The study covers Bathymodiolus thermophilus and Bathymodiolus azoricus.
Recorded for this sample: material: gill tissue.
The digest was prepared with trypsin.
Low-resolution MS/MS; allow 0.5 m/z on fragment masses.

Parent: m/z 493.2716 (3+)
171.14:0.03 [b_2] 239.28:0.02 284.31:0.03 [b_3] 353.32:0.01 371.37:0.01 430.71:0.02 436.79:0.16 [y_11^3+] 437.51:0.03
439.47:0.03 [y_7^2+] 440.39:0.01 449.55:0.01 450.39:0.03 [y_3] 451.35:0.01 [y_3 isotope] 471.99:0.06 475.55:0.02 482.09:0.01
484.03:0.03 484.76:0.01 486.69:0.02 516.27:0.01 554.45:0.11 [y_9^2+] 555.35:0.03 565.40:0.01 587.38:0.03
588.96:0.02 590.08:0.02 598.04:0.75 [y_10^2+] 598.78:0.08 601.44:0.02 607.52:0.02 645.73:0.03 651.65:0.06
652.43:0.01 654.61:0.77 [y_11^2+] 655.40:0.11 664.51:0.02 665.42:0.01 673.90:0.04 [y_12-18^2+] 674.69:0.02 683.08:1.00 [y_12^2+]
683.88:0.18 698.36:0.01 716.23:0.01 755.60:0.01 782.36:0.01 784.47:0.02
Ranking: {"LGLSDDNVTIFRK": "99%"}
PTMs: none; Calculated mass: 1476.7936 Da; Intensity explained: 74%; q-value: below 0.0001; Order not fixed by the main ion series: N7-I10, F11-K13